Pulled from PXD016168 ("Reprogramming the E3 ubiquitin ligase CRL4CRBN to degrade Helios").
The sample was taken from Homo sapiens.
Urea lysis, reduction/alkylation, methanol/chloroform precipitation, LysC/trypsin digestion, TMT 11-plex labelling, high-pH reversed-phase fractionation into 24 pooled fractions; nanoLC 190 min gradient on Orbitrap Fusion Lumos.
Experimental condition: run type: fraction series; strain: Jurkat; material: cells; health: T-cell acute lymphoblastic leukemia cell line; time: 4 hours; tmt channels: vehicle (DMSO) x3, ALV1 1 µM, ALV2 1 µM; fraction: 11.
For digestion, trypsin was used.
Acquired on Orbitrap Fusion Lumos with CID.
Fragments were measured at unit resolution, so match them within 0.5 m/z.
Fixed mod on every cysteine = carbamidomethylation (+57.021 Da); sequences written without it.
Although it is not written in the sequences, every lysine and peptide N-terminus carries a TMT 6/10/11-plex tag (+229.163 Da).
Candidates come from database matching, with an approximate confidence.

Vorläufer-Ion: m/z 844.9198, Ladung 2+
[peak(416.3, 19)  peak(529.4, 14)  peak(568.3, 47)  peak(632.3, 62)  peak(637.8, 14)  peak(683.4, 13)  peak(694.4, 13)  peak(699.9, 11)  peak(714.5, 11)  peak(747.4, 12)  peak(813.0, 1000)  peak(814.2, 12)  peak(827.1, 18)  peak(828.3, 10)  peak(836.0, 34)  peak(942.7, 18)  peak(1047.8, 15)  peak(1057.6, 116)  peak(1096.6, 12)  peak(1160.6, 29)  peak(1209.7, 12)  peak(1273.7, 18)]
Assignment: WLGGAVEDYFM(+15.99)R
Match probability: 99%
Could also be: none in contention
Monoisotopic mass: 1687.8231 Da; Error: +1.1 ppm; Matched intensity: 23%; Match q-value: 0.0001; Organism: Homo sapiens; Precursor neutral mass: 1687.825 Da
Assigned peaks: 416.3: b1, 529.4: b2, 568.3: b3-H2O, 632.3: y4, 714.5: b5, 747.4: y5, 836.0: parent-H2O++, 1057.6: b8, 1160.6: y10